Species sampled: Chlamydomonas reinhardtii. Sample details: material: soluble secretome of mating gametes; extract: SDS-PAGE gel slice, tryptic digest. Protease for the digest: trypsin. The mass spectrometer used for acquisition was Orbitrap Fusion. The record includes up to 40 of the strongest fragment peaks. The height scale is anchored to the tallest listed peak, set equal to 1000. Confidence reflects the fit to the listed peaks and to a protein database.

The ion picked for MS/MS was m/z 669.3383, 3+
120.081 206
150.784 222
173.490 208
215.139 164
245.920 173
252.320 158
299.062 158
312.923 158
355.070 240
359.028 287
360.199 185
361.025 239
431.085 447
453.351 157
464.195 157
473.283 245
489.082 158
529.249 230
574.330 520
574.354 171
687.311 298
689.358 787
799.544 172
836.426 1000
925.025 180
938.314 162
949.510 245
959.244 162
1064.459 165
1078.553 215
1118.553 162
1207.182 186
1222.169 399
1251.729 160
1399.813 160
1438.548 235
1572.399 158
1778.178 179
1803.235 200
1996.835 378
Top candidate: INDWSAIQELFDTLNAR
Confidence: 99%
Competing matches: n/a
Formula: C89H136N24O29 | Cleavages seen: 8 of 16 | Protein: Eukaryotic translation initiation factor 3 subunit C (CHLRE_04g217550v5, A0A2K3DTD5) | Location: 104-120 | Protein's organism: Chlamydomonas reinhardtii | Observed mass: 2004.993 Da | Residues the ladder does not order: I1-A6, I7-Q8, N15-R17
Ion assignments: {"120.081": "F immonium", "360.199": "y3", "473.283": "y4", "574.330": "y5", "687.311": "b6", "689.358": "y6", "836.426": "y7", "949.510": "y8", "1078.553": "y9"}